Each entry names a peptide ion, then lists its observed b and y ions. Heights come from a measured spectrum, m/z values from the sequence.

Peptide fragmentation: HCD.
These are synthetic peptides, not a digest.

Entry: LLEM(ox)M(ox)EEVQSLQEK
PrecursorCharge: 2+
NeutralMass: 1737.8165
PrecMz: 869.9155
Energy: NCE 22
| Ion m/z | Relative | assignment |
| ----- | ----- | ----- |
| 756.831 | 1.00 | y12++ |
| 604.330 | 0.63 | y5+ |
| 732.389 | 0.58 | y6+ |
| 404.214 | 0.53 | y3+ |
| 692.310 | 0.53 | y11++ |
| 831.457 | 0.32 | y7+ |
| 276.155 | 0.31 | y2+ |
| 813.373 | 0.25 | y13++ |
| 1007.442 | 0.24 | b8+ |
| 227.175 | 0.21 | b2+ |
| 960.500 | 0.20 | y8+ |
| 517.298 | 0.19 | y4+ |
| 1135.501 | 0.18 | b9+ |
| 1236.578 | 0.16 | y10+ |
| 908.374 | 0.15 | b7+ |
| 1089.542 | 0.15 | y9+ |
| 503.253 | 0.14 | b4+ |
| 779.331 | 0.14 | b6+ |
| 147.113 | 0.13 | y1+ |
| 356.218 | 0.13 | b3+ |
| 650.289 | 0.11 | b5+ |
| 1383.613 | 0.10 | y11+ |
| 1512.656 | 0.09 | y12+ |
| 1335.617 | 0.08 | b11+ |
| 1463.676 | 0.07 | b12+ |
| 1222.533 | 0.06 | b10+ |
| 1592.718 | 0.04 | b13+ |
| 618.792 | 0.02 | y10++ |

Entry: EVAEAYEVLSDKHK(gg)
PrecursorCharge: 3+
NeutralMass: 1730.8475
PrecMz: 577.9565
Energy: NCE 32
| Ion m/z | Relative | assignment |
| ----- | ----- | ----- |
| 841.453 | 1.00 | y6+ |
| 728.369 | 0.96 | y5+ |
| 940.521 | 0.62 | y7+ |
| 652.336 | 0.57 | y10++ |
| 752.376 | 0.43 | y12++ |
| 616.817 | 0.40 | y9++ |
| 1069.564 | 0.35 | y8+ |
| 229.118 | 0.29 | b2+ |
| 470.764 | 0.20 | y7++ |
| 716.857 | 0.19 | y11++ |
| 535.285 | 0.17 | y8++ |
| 641.337 | 0.17 | y4+ |
| 421.230 | 0.11 | y6++ |
| 1232.627 | 0.09 | y9+ |
| 663.298 | 0.07 | b6+ |
| 1303.664 | 0.07 | y10+ |
| 300.155 | 0.05 | b3+ |
| 364.688 | 0.05 | y5++ |
| 263.658 | 0.02 | y3++ |
| 321.172 | 0.02 | y4++ |
| 500.235 | 0.02 | b5+ |

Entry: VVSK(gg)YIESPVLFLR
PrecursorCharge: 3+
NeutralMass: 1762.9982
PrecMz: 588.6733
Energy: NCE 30
| Ion m/z | Relative | assignment |
| ----- | ----- | ----- |
| 744.477 | 1.00 | y6+ |
| 548.355 | 0.84 | y4+ |
| 372.742 | 0.61 | y6++ |
| 831.509 | 0.60 | y7+ |
| 960.551 | 0.45 | y8+ |
| 199.144 | 0.40 | b2+ |
| 435.271 | 0.39 | y3+ |
| 647.424 | 0.35 | y5+ |
| 416.258 | 0.29 | y7++ |
| 1236.699 | 0.26 | y10+ |
| 1073.635 | 0.19 | y9+ |
| 783.438 | 0.17 | y12++ |
| 691.377 | 0.12 | b5+ |
| 175.119 | 0.10 | y1+ |
| 288.203 | 0.10 | y2+ |
| 1020.536 | 0.09 | b8+ |
| 804.461 | 0.08 | b6+ |
| 933.504 | 0.08 | b7+ |
| 739.922 | 0.06 | y11++ |
| 528.314 | 0.03 | b4+ |
| 832.972 | 0.03 | y13++ |
| 286.176 | 0.02 | b3+ |
| 510.772 | 0.02 | b8++ |
| 559.298 | 0.02 | b9++ |
| 1216.657 | 0.02 | b10+ |
| 274.681 | 0.01 | y4++ |
| 467.256 | 0.01 | b7++ |

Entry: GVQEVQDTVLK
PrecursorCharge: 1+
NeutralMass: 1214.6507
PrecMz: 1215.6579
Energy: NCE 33
| Ion m/z | Relative | assignment |
| ----- | ----- | ----- |
| 414.198 | 1.00 | b4+ |
| 513.267 | 0.68 | b5+ |
| 460.313 | 0.51 | y4+ |
| 285.156 | 0.43 | b3+ |
| 575.340 | 0.41 | y5+ |
| 703.398 | 0.29 | y6+ |
| 260.197 | 0.22 | y2+ |
| 857.400 | 0.19 | b8+ |
| 641.325 | 0.14 | b6+ |
| 756.352 | 0.14 | b7+ |
| 802.467 | 0.13 | y7+ |
| 359.265 | 0.10 | y3+ |
| 157.097 | 0.08 | b2+ |
| 956.468 | 0.08 | b9+ |
| 147.113 | 0.05 | y1+ |

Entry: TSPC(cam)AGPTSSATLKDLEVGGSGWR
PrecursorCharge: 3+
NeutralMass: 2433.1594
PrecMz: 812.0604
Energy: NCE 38
| Ion m/z | Relative | assignment |
| ----- | ----- | ----- |
| 960.490 | 1.00 | y9+ |
| 1075.517 | 0.97 | y10+ |
| 619.295 | 0.76 | y6+ |
| 718.363 | 0.76 | y7+ |
| 1203.612 | 0.67 | y11+ |
| 847.406 | 0.57 | y8+ |
| 175.119 | 0.41 | y1+ |
| 1316.696 | 0.31 | y12+ |
| 1417.743 | 0.27 | y13+ |
| 562.273 | 0.20 | y5+ |
| 189.087 | 0.16 | b2+ |
| 1575.812 | 0.14 | y15+ |
| 930.976 | 0.13 | y18++ |
| 959.487 | 0.13 | y19++ |
| 831.926 | 0.10 | y16++ |
| 1488.781 | 0.10 | y14+ |
| 418.220 | 0.08 | y3+ |
| 505.252 | 0.08 | y4+ |
| 1662.845 | 0.08 | y16+ |
| 286.140 | 0.06 | b3+ |
| 995.005 | 0.06 | y20++ |
| 361.198 | 0.05 | y2+ |
| 1075.021 | 0.05 | y21++ |

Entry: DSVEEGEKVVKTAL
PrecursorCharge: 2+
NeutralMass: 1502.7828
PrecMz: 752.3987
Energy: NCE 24
| Ion m/z | Relative | assignment |
| ----- | ----- | ----- |
| 651.333 | 1.00 | b12++ |
| 686.851 | 0.94 | b13++ |
| 1072.516 | 0.54 | b10+ |
| 432.282 | 0.42 | y4+ |
| 694.885 | 0.38 | y13++ |
| 601.835 | 0.28 | y11++ |
| 973.447 | 0.28 | b9+ |
| 304.187 | 0.24 | y3+ |
| 944.578 | 0.24 | y9+ |
| 1200.611 | 0.24 | b11+ |
| 531.350 | 0.19 | y5+ |
| 431.177 | 0.18 | b4+ |
| 758.513 | 0.16 | y7+ |
| 1202.663 | 0.16 | y11+ |
| 746.284 | 0.15 | b7+ |
| 302.135 | 0.14 | b3+ |
| 537.314 | 0.12 | y10++ |
| 560.220 | 0.12 | b5+ |
| 203.066 | 0.09 | b2+ |
| 203.139 | 0.09 | y2+ |
| 630.419 | 0.08 | y6+ |
| 874.379 | 0.05 | b8+ |
| 887.556 | 0.05 | y8+ |
| 600.809 | 0.04 | b11++ |
| 132.102 | 0.03 | y1+ |
| 617.241 | 0.03 | b6+ |
| 1301.658 | 0.03 | b12+ |

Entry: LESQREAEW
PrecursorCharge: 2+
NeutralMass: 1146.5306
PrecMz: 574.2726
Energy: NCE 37
| Ion m/z | Relative | assignment |
| ----- | ----- | ----- |
| 905.411 | 1.00 | y7+ |
| 943.448 | 0.33 | b8+ |
| 1034.454 | 0.29 | y8+ |
| 205.097 | 0.24 | y1+ |
| 243.134 | 0.22 | b2+ |
| 814.405 | 0.13 | b7+ |
| 743.368 | 0.10 | b6+ |
| 690.321 | 0.08 | y5+ |
| 818.379 | 0.07 | y6+ |
| 614.326 | 0.06 | b5+ |

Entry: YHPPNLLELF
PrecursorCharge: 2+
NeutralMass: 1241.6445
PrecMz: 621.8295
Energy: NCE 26
| Ion m/z | Relative | assignment |
| ----- | ----- | ----- |
| 964.489 | 1.00 | b8+ |
| 166.086 | 0.58 | y1+ |
| 279.170 | 0.36 | y2+ |
| 1077.573 | 0.35 | b9+ |
| 482.748 | 0.26 | b8++ |
| 835.446 | 0.25 | b7+ |
| 722.362 | 0.13 | b6+ |
| 539.290 | 0.10 | b9++ |
| 418.227 | 0.07 | b7++ |
| 301.130 | 0.05 | b2+ |
| 408.213 | 0.04 | y3+ |
| 942.529 | 0.04 | y8+ |